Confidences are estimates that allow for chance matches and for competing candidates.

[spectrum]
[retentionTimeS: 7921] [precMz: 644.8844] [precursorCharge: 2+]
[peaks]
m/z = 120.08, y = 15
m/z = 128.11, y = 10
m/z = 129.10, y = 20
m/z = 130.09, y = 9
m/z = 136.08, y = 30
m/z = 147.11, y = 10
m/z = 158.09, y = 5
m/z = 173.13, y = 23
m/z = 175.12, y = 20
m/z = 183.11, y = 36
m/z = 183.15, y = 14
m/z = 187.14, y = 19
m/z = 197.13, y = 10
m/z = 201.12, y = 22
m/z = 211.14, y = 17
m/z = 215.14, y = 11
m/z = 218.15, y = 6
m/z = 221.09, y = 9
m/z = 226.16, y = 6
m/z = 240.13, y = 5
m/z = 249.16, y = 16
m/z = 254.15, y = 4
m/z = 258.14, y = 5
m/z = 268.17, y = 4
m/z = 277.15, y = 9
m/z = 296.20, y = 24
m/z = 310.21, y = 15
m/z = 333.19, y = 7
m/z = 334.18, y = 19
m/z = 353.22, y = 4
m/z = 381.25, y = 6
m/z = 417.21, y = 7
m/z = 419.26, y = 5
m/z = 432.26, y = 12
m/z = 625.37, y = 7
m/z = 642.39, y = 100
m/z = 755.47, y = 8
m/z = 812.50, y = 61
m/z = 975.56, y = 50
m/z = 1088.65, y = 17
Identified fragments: imm(Y) 136.08 | y1-NH3 158.09 | a2 173.13 | y1 175.12 | b2-H2O 183.11 | int(LP-CO) 183.15 | int(TL-CO) 187.14 | int(TL-H2O) 197.13 | b2 201.12 | int(LP) 211.14 | int(TL) 215.14 | int(YG) 221.09 | int(VAS-H2O) 240.13 | int(LY-CO) 249.16 | int(VAS) 258.14 | int(GLP) 268.17 | int(LY) 277.15 | b3-H2O 296.20 | int(PIV) 310.21 | y3 333.19 | int(LYG) 334.18 | int(GLPI) 381.25 | y4 432.26 | y6-NH3 625.37 | y6 642.39 | y7 755.47 | y8 812.50 | y9 975.56 | y10 1088.65
Rank 1: VTLYGLPIVASR
Confidence: confident, 99%
Lower-ranked matches: none close
Elemental formula: C60H101N15O16
Calculated monoisotopic mass: 1287.7551 Da
Precursor mass error: -0.6 ppm
Taxon: Proteus mirabilis
Observed mass: 1287.754 Da
Order not fixed by the main ion series: V1-T2, P7-I8, A10-S11

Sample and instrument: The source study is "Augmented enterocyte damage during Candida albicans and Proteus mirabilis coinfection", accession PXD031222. Organisms in this study: Candida albicans and Proteus mirabilis HI4320. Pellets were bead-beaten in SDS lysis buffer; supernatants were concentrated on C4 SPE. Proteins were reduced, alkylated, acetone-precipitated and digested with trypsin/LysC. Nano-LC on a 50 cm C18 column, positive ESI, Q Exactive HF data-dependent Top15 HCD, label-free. Enzyme used for proteolysis: trypsin. Source instrument: Q Exactive HF.